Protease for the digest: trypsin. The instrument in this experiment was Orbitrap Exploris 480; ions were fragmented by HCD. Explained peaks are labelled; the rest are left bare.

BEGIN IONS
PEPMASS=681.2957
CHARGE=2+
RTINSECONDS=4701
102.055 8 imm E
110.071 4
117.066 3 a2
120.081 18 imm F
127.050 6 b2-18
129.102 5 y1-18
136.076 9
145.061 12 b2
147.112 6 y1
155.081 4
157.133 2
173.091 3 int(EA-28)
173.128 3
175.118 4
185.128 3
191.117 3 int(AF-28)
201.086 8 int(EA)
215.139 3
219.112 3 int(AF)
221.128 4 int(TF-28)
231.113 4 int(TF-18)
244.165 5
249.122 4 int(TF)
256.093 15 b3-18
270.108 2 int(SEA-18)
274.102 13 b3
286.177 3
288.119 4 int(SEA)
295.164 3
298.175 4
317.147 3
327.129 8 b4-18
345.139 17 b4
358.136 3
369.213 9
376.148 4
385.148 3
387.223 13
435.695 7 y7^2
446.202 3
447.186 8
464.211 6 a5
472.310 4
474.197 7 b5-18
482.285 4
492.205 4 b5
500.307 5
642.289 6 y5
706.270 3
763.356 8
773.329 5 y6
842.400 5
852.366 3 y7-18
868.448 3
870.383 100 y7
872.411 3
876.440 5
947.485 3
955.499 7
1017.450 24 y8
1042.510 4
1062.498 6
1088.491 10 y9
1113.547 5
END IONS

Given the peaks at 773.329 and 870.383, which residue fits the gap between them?
The step is 97.054; proline (P) has residue mass 97.053 and matches it.

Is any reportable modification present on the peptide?
Yes, the peptide carries carbamidomethylation on C8.

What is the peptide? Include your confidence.
GSEAFPMC[+57.0215]STFK, confident

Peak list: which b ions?
b2, b3, b4 and b5.

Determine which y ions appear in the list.
y1, y5, y6, y7, y8 and y9.